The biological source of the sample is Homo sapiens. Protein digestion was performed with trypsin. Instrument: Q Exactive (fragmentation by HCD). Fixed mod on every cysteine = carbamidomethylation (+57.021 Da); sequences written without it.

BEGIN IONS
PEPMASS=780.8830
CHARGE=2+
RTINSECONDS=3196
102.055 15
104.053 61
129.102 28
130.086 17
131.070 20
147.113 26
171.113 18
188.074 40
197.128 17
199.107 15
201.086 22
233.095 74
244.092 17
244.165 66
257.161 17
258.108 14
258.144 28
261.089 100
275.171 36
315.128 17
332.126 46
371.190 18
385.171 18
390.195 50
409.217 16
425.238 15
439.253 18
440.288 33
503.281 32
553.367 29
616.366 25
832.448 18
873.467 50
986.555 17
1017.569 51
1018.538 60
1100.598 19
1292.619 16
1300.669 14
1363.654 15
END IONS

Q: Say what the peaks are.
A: E immonium at 102.06, M immonium at 104.05, y1-H2O at 129.10, y1-NH3 at 130.09, y1 at 147.11, int EA at 201.09, a2 at 233.10, int EN at 244.09, y2-H2O at 257.16, int EQ at 258.11, y2-NH3 at 258.14, b2 at 261.09, y2 at 275.17, int AEN at 315.13, b3 at 332.13, int LEQ at 371.19, y3 at 390.20, y4 at 503.28, y5 at 616.37, y7 at 873.47, y8 at 986.56, y9 at 1100.60, y11 at 1300.67

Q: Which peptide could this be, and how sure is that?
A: MEAENLEQLIDQK (0.99)